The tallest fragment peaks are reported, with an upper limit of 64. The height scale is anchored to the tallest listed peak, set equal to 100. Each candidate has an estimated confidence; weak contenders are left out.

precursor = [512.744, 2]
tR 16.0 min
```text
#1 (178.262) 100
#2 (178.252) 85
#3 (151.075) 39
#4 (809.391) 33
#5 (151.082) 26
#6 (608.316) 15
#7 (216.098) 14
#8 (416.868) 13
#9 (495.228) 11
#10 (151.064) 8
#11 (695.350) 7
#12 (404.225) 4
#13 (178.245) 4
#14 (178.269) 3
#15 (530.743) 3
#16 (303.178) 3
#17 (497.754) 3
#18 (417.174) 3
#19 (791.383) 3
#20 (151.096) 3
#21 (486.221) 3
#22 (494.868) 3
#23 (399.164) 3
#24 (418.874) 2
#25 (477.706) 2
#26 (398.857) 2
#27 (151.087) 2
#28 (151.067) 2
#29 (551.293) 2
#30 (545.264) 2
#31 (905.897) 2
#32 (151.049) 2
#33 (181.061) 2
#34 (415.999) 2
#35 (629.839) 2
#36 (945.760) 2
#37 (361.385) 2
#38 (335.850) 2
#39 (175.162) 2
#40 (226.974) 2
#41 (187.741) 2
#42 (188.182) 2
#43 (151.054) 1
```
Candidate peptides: {"SQNSGFTQR": "very strong, 99%"}
Mods: none
Elemental formula: C41H65N15O16
Calculated mass: 1023.4734 Da
Organism: Homo sapiens
Measured neutral mass: 1023.473 Da
Ions assigned:
```text
#1 (178.262) 100 = none
#2 (178.252) 85 = none
#3 (151.075) 39 = none
#4 (809.391) 33 = y7
#5 (151.082) 26 = none
#6 (608.316) 15 = y5
#7 (216.098) 14 = b2
#8 (416.868) 13 = none
#9 (495.228) 11 = none
#10 (151.064) 8 = none
#11 (695.350) 7 = y6
#12 (404.225) 4 = y3
#13 (178.245) 4 = none
#14 (178.269) 3 = none
#15 (530.743) 3 = none
#16 (303.178) 3 = y2
#17 (497.754) 3 = none
#18 (417.174) 3 = b4
#19 (791.383) 3 = y7-H2O
#20 (151.096) 3 = none
#21 (486.221) 3 = none
#22 (494.868) 3 = none
#23 (399.164) 3 = b4-H2O
#24 (418.874) 2 = none
#25 (477.706) 2 = none
#26 (398.857) 2 = none
#27 (151.087) 2 = none
#28 (151.067) 2 = none
#29 (551.293) 2 = y4
#30 (545.264) 2 = none
#31 (905.897) 2 = none
#32 (151.049) 2 = none
#33 (181.061) 2 = none
#34 (415.999) 2 = none
#35 (629.839) 2 = none
#36 (945.760) 2 = none
#37 (361.385) 2 = none
#38 (335.850) 2 = none
#39 (175.162) 2 = none
#40 (226.974) 2 = none
#41 (187.741) 2 = none
#42 (188.182) 2 = none
#43 (151.054) 1 = none
```

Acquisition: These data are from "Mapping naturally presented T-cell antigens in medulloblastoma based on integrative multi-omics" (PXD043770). The sample originates from Homo sapiens. Conditions of this sample: material: brain tumor tissue; clinical group: medulloblastoma; extract: HLA class I immunoprecipitation (W6/32). There was no protease digestion in this experiment. The instrument was Orbitrap Fusion Lumos, and the fragmentation method was CID.